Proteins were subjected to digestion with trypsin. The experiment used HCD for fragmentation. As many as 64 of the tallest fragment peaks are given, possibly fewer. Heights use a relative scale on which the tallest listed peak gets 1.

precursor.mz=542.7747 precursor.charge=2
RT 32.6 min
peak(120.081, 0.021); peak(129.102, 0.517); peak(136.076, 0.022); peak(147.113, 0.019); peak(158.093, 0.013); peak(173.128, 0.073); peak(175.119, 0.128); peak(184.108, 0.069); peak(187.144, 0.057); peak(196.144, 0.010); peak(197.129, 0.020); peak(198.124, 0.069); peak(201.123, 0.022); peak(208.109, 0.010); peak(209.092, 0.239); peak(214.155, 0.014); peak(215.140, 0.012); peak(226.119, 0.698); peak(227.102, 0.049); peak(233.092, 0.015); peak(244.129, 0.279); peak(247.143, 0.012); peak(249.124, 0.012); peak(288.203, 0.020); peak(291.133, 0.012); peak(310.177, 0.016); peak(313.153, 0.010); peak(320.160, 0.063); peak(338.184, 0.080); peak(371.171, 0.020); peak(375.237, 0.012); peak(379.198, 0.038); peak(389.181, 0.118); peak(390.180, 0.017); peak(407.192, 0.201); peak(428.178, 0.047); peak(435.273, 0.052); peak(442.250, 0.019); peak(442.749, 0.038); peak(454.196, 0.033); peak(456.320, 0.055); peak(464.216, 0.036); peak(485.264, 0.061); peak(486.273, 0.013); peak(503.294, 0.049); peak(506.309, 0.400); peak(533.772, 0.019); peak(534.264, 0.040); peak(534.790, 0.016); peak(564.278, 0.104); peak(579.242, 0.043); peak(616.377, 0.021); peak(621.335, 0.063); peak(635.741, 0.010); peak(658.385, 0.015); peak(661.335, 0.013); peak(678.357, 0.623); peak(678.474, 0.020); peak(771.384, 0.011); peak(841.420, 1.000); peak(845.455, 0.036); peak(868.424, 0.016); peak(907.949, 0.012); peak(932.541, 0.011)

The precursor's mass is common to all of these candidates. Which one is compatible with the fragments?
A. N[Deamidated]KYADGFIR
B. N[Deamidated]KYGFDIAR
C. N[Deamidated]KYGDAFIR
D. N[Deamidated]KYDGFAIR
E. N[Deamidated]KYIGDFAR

(C)
The counts of b and y ions that match are 8 for A, 8 for B, 12 for C, 9 for D and 6 for E.

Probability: 0.99
Identified fragments: 841.420 is y7, 226.119 is b2-H2O, 678.357 is y6, 506.309 is y4, 244.129 is b2, 407.192 is b3, 175.119 is y1, 389.181 is b3-H2O, 621.335 is y5, 485.264 is y8^2+, 435.273 is y3, 227.102 is b2-NH3, 579.242 is b5, 534.264 is parent-NH3^2+, 379.198 is a3, 464.216 is b4, 136.076 is imm(Y), 120.081 is imm(F), 288.203 is y2, 533.772 is parent-H2O^2+, 158.093 is y1-NH3, 661.335 is y6-NH3